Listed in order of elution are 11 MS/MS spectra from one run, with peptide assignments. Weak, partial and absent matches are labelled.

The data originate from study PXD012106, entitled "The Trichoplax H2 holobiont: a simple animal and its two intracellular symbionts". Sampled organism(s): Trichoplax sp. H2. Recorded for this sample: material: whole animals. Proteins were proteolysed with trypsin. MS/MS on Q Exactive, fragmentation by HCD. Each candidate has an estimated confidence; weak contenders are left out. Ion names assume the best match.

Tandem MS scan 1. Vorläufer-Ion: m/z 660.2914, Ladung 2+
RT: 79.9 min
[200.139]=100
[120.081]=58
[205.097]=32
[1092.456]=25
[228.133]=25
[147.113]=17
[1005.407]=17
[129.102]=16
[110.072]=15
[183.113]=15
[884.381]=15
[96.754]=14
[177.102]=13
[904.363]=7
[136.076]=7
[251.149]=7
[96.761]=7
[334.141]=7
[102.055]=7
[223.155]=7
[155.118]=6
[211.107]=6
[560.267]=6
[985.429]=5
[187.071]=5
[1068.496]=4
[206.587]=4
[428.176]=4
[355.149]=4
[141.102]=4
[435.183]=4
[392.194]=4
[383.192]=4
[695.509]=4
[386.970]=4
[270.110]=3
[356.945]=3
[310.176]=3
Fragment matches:
147.113 → y(1) +K
392.194 → y(3) +NM
884.381 → y(7)
985.429 → y(8) +T
205.097 → b(2) +FG
334.141 → b(3) +E
435.183 → b(4) +T
129.102 → y(1)-H2O
177.102 → a(2)
102.055 → E immonium
120.081 → F immonium
136.076 → Y immonium
Ranking:
1. FGETSQYNNMK picked at isotope +1 (0.99)
PTMs: none; Cleavages seen: 5 of 10; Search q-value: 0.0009; Protein match: Leucine zipper transcription factor-like protein 1 (TRIADDRAFT_53552, B3RPI2); Order not shown by the fragments: F1-G2, S5-N8, N9-M10

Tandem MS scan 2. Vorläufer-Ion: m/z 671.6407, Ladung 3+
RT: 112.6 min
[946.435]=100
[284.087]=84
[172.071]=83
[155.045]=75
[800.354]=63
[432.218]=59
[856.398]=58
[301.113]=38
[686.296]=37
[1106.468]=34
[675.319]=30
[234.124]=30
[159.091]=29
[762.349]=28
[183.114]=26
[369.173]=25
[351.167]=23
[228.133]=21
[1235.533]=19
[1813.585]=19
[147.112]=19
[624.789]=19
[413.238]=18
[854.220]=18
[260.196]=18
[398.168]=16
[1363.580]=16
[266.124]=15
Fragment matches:
147.112 → y(1) +K
432.218 → y(4) +GNN
675.319 → y(6) +GW
762.349 → y(7) +S
946.435 → y(9) +PS
1106.468 → y(10) +C(+57.02)
686.296 → y(12)++ +HQ
856.398 → y(15)++ +LNL
172.071 → b(2) +GN
301.113 → b(3) +E
155.045 → b(2)-NH3
284.087 → b(3)-NH3
228.133 → int LN
266.124 → int HQ
159.091 → W immonium
Ranking:
1. GNELNLHQC(+57.02)PSSGWGNNK picked at isotope +1 (0.99)
PTMs: carbamidomethylation on C9; Cleavages seen: 9 of 17; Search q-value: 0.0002; Protein match: Sortilin-related receptor (TRIADDRAFT_62104, B3SCU9); Order not shown by the fragments: G1-N2, L4-L6, H7-Q8, P10-S11, G13-W14, G15-N17

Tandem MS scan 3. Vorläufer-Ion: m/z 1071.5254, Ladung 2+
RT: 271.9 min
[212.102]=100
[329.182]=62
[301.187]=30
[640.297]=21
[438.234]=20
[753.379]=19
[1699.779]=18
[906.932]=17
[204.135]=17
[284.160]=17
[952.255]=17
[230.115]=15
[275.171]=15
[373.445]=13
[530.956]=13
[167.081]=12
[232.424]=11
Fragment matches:
204.135 → y(2) +GK
275.171 → y(3) +A
438.234 → y(4) +Y
640.297 → y(6) +SD
753.379 → y(7) +L
1699.779 → y(15)
906.932 → y(16)++ +I
230.115 → b(3) +GTA
329.182 → b(4) +V
212.102 → b(3)-H2O
301.187 → a(4)
Ranking:
1. GTAVIN(+0.98)GEFQEIQLSDYAGK picked at isotope +1 (0.85)
2. other (0.15)
PTMs: deamidation on N6; Cleavages seen: 8 of 19; Protein match: thioredoxin-dependent peroxiredoxin (TRIADDRAFT_37495, B3RUE8); Order not shown by the fragments: G1-A3, N6-Q13, S15-D16, G19-K20

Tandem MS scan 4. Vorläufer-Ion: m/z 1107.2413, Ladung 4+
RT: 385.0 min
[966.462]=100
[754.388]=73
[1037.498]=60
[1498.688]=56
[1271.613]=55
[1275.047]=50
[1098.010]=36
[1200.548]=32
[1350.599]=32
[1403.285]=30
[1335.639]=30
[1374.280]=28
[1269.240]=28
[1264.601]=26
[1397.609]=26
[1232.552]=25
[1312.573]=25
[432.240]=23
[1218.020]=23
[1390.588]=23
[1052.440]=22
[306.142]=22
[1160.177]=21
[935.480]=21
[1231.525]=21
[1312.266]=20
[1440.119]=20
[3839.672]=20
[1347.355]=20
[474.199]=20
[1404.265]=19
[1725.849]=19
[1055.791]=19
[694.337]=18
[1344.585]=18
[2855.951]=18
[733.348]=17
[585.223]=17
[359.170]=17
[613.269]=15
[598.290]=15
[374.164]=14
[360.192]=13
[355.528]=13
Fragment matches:
598.290 → y(4)
754.388 → y(6) +GV
966.462 → y(8) +PD
1037.498 → y(9) +A
1200.548 → y(10) +Y
1271.613 → y(11) +A
1052.440 → y(18)++
1218.020 → y(21)++ +SED
1275.047 → y(22)++ +N
1231.525 → y(32)+++
1269.240 → y(33)+++ +I
1312.266 → y(34)+++ +E
306.142 → b(3) +FAS
733.348 → b(7)
359.170 → b(4)-H2O
474.199 → b(5)-NH3
Ranking:
1. FASANEISELSNHFVMVNSEDDDETEDKAYAPDGVYYPR picked at isotope +1 (0.85)
2. other (0.15)
PTMs: none; Cleavages seen: 13 of 38; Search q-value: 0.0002; Protein match: Thioredoxin domain-containing protein 12 (TRIADDRAFT_59397, B3S4Y8); Order not shown by the fragments: F1-S3, A4-N5, S8-V17, S19-D21, D22-K28, P32-D33, G34-V35, Y36-R39

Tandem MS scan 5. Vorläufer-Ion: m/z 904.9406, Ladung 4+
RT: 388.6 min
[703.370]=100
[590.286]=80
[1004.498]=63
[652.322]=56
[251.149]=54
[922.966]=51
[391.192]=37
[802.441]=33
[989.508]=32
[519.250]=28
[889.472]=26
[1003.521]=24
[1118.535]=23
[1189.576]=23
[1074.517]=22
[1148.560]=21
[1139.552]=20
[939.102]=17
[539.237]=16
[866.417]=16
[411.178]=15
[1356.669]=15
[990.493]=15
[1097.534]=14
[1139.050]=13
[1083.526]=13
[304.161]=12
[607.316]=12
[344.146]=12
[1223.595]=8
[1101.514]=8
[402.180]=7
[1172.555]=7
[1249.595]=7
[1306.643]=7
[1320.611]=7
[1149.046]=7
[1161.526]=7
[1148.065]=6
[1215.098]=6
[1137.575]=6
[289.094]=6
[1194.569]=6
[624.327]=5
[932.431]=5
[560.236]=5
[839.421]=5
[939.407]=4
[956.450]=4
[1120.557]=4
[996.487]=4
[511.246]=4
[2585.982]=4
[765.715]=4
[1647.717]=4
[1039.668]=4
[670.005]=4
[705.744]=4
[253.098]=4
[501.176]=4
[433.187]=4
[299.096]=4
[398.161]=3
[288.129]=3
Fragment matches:
304.161 → y(2) +ER
391.192 → y(3) +S
519.250 → y(4) +Q
590.286 → y(5) +A
703.370 → y(6) +I
802.441 → y(7) +V
889.472 → y(8) +S
1003.521 → y(9) +N
1118.535 → y(10) +D
1189.576 → y(11) +A
1320.611 → y(12) +M
251.149 → b(2) +LH
411.178 → b(3) +C(+57.02)
539.237 → b(4) +Q
652.322 → b(5) +I
866.417 → b(15)++
922.966 → b(16)++ +I
1004.498 → b(17)++ +Y
670.005 → b(17)+++
1097.534 → b(18)++ +W
1148.065 → b(19)++ +T
765.715 → b(19)+++
1101.514 → y(10)-NH3
1172.555 → y(11)-NH3
1139.050 → b(19)-H2O++
1139.552 → b(19)-NH3++
511.246 → a(4)
624.327 → a(5)
289.094 → int C(+57.02)Q
402.180 → int C(+57.02)QI
1148.560 → b(19)++ 13C
Ranking:
1. LHC(+57.02)QIPSETSPRPDLIYWTMADNSVIAQSER picked at isotope +2 (0.99)
PTMs: carbamidomethylation on C3; Cleavages seen: 19 of 30; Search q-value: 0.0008; Protein match: Uncharacterized protein (TRIADDRAFT_62006, B3SCK6); Order not shown by the fragments: L1-H2, P6-L15, E30-R31

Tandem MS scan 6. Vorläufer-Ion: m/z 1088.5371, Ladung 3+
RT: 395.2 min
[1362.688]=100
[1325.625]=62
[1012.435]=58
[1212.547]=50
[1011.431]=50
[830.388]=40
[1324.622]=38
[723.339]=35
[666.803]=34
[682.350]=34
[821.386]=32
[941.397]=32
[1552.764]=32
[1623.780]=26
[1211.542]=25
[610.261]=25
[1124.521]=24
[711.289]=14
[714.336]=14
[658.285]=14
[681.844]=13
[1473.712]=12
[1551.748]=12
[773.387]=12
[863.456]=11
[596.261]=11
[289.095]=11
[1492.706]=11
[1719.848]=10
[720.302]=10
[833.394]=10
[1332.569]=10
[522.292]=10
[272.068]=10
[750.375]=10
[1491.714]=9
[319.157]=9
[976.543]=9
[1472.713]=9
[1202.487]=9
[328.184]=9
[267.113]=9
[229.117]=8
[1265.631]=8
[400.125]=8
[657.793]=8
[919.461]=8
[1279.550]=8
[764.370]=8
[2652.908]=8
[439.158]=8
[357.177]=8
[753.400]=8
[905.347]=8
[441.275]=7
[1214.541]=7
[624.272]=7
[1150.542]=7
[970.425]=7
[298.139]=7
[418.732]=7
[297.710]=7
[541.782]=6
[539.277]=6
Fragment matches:
522.292 → y(4)
750.375 → y(6) +NN
863.456 → y(7) +L
976.543 → y(8) +L
1265.631 → y(11) +DSS
1362.688 → y(12) +P
681.844 → y(12)++
289.095 → b(2) +QC(+57.02)
610.261 → b(10)++
666.803 → b(11)++ +L
723.339 → b(12)++ +L
830.388 → b(14)++ +VD
1472.713 → y(13)-H2O
1473.712 → y(13)-NH3
272.068 → b(2)-NH3
400.125 → b(3)-NH3
905.347 → b(7)-NH3
1202.487 → b(10)-NH3
657.793 → b(11)-H2O++
658.285 → b(11)-NH3++
714.336 → b(12)-H2O++
764.370 → b(13)-NH3++
821.386 → b(14)-H2O++
298.139 → int PAE
328.184 → int LVD
357.177 → int DIQ
682.350 → y(12)++ 13C
Ranking:
1. QC(+57.02)QFSDRPAELLVDIQPDSSLLNNFVEK picked at isotope +1 (0.50)
2. QC(+57.02)QFSDRPAELLVDIQ(+0.98)PDSSLLNNFVEK (0.40)
Deamidation and a 13C precursor both add about 1 Da.
Protein match: Uncharacterized protein (TRIADDRAFT_20628, B3RPX3)

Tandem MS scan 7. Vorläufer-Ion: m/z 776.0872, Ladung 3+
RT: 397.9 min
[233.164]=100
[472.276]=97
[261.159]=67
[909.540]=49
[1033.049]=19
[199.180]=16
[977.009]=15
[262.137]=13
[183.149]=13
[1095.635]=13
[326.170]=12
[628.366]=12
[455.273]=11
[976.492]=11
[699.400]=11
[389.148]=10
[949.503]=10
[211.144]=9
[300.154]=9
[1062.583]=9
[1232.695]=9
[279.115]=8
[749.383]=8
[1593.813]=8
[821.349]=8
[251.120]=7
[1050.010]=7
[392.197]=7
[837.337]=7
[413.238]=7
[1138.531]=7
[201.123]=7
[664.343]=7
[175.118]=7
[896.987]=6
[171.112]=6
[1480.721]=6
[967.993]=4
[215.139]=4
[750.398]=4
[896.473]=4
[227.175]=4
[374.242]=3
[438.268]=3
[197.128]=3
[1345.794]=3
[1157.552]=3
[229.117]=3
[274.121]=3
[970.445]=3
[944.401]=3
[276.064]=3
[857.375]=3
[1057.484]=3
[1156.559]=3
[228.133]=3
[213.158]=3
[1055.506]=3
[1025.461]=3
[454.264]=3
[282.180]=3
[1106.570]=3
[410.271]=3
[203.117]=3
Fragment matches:
262.137 → y(2) +DK
472.276 → y(4) +PL
628.366 → y(6) +GV
699.400 → y(7) +A
909.540 → y(9) +PL
455.273 → y(9)++
1095.635 → y(11) +SV
1232.695 → y(12) +H
1345.794 → y(13) +L
896.473 → y(17)++
976.492 → y(18)++ +C(+57.02)
1033.049 → y(19)++ +L
1106.570 → y(20)++ +F
261.159 → b(2) +IF
374.242 → b(3) +L
454.264 → y(4)-H2O
228.133 → y(4)-NH3++
967.993 → y(18)-NH3++
233.164 → a(2)
183.149 → int PL-CO
197.128 → int VP
201.123 → int LS
211.144 → int PL
229.117 → int DL
274.121 → int LC(+57.02)
276.064 → int C(+57.02)D
282.180 → int PLA
326.170 → int PLD
389.148 → int LC(+57.02)D
438.268 → int PLAGV
Ranking:
1. IFLC(+57.02)DLSMLHSVPLAGVPLDK picked at isotope +1 (0.99)
PTMs: carbamidomethylation on C4; Cleavages seen: 12 of 20; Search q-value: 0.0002; Protein match: Lipoxygenase domain-containing protein (TRIADDRAFT_63720, B3RR87); Order not shown by the fragments: D5-M8, S11-V12, P13-L14, G16-V17, P18-L19, D20-K21

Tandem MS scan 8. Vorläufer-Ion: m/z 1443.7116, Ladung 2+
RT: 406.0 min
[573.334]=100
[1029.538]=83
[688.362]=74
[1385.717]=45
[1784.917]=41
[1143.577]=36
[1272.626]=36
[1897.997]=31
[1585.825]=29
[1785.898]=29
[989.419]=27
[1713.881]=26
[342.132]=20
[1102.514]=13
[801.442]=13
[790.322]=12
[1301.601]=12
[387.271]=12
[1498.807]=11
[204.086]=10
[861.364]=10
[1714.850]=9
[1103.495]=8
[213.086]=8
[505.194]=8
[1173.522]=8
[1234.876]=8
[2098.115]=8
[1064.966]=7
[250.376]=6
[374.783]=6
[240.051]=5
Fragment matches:
387.271 → y(3) +VIR
573.334 → y(5) +GE
688.362 → y(6) +N(+0.98)
801.442 → y(7) +L
1029.538 → y(9) +PM
1143.577 → y(10) +N
1272.626 → y(11) +E
1385.717 → y(12) +I
1498.807 → y(13) +I
1585.825 → y(14) +S
1713.881 → y(15) +Q
1784.917 → y(16) +A
1897.997 → y(17) +L
790.322 → b(7)
861.364 → b(8) +A
989.419 → b(9) +Q
1102.514 → b(10) +L
1301.601 → b(12) +AQ
213.086 → int DP
505.194 → int PDEY
Ranking:
1. LGDPDEYAQLAQSIIENPMLN(+0.98)GEVIR (0.99)
PTMs: deamidation on N21; Cleavages seen: 15 of 25; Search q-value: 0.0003; Protein match: 3-hydroxyacyl-CoA dehydrogenase type-2 (TRIADDRAFT_22420, B3RSU4); Order not shown by the fragments: L1-Y7, P18-M19, G22-E23, V24-R26

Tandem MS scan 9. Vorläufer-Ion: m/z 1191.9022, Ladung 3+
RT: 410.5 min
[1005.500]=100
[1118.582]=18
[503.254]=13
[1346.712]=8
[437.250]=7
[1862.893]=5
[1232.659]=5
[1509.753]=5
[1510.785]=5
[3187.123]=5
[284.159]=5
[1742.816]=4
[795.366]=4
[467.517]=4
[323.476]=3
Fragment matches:
437.250 → y(3) +VYR
795.366 → y(6) +END
1005.500 → y(8) +PI
503.254 → y(8)++
1118.582 → y(9) +L
1346.712 → y(11) +DL
1509.753 → y(12) +Y
284.159 → int PVS
Ranking:
1. GFDPVSPILHEC(+57.02)YFQAMAYDLLPIENDVYR picked at isotope +1 (0.60)
2. other (0.40)

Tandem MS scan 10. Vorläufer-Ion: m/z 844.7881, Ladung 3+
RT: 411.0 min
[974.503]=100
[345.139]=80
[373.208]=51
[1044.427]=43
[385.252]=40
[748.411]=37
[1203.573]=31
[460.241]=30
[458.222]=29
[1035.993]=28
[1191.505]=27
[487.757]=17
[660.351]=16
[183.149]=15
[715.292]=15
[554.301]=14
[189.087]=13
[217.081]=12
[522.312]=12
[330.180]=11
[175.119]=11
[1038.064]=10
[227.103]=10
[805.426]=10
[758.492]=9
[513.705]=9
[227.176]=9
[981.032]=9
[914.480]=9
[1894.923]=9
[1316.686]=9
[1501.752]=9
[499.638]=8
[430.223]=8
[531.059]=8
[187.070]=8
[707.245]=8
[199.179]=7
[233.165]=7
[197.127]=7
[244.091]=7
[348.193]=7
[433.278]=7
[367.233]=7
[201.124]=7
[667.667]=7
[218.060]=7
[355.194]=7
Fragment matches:
175.119 → y(1) +R
385.252 → y(3) +PL
522.312 → y(4) +H
748.411 → y(6) +PE
974.503 → y(8) +PE
487.757 → y(8)++
1203.573 → y(10) +ND
981.032 → y(17)++
217.081 → b(2) +TD
345.139 → b(3) +Q
458.222 → b(4) +I
430.223 → y(7)-H2O++
189.087 → a(2)
199.179 → int II-CO
201.124 → int SL
227.103 → int PE
227.176 → int II
244.091 → int DQ
330.180 → int IFS-H2O
348.193 → int IFS
Ranking:
1. TDQIIFSLIALINDPEPEHPLR picked at isotope +1 (0.90)
PTMs: none; Cleavages seen: 10 of 21; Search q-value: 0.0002; Protein match: E2 ubiquitin-conjugating enzyme (TRIADDRAFT_19187, B3RJL4); Order not shown by the fragments: T1-D2, F6-I12, N13-D14, P15-E16, P17-E18, P20-L21

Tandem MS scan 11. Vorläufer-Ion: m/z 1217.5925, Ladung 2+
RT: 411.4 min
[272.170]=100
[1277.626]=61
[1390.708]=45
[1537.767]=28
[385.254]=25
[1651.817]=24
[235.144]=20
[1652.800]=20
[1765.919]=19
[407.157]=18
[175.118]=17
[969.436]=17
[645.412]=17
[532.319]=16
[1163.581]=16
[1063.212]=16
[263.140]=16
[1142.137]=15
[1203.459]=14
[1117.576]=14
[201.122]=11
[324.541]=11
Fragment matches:
175.118 → y(1) +R
272.170 → y(2) +P
385.254 → y(3) +I
532.319 → y(4) +F
645.412 → y(5) +L
1117.576 → y(9)
1277.626 → y(10) +C(+57.02)
1390.708 → y(11) +I
1537.767 → y(12) +F
1651.817 → y(13) +N
263.140 → b(2) +VY
235.144 → a(2)
407.157 → int YDQ
Ranking:
1. VYDQYLNFIC(+57.02)LEDDLFIPR picked at isotope +1 (0.98)
PTMs: carbamidomethylation on C10; Cleavages seen: 11 of 18; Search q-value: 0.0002; Protein match: Sec1 family domain-containing protein 1 (TRIADDRAFT_57033, B3S0F8); Order not shown by the fragments: V1-Y2, D3-L6, L11-D14